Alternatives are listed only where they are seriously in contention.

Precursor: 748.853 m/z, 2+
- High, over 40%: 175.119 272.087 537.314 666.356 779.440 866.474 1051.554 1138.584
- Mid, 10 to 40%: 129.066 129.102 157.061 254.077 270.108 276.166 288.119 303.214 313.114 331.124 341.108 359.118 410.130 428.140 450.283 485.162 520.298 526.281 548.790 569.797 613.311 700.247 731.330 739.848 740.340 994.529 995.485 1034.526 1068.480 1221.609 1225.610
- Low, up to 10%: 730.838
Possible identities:
1. (fo)-QDSSGQSLESFKR, fairly confident
Mods: formylation on the N-terminus
Formula: C61H97N19O25
Explained intensity: 84%
Bonds covered: 12 of 12
From protein: Myosin-binding protein C, fast-type (Mybpc2, Q5XKE0)
Species: Mus musculus
Order not shown by the fragments: none
Explained peaks: 175.119 [y1] | 303.214 [y2] | 450.283 [y3] | 537.314 [y4] | 666.356 [y5] | 779.440 [y6] | 866.474 [y7] | 994.529 [y8] | 1051.554 [y9] | 526.281 [y9++] | 1138.584 [y10] | 569.797 [y10++] | 1225.610 [y11] | 613.311 [y11++] | 157.061 [b1] | 272.087 [b2] | 359.118 [b3] | 1034.526 [y9-NH3] | 254.077 [b2-H2O] | 341.108 [b3-H2O] | 428.140 [b4-H2O] | 485.162 [b5-H2O] | 700.247 [b7-H2O] | 129.066 [a1] | 331.124 [a3] | 739.848 [prec-H2O++] | 740.340 [prec-NH3++]

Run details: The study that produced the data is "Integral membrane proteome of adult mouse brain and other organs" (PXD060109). The sample originates from Mus musculus. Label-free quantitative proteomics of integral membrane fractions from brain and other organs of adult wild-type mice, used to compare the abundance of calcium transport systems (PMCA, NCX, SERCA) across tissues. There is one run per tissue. Conditions of this sample: genotype: wild type; material: skeletal muscle; extract: integral membrane fraction (carbonate-extracted); time: adult. Peptides were produced with trypsin as the protease.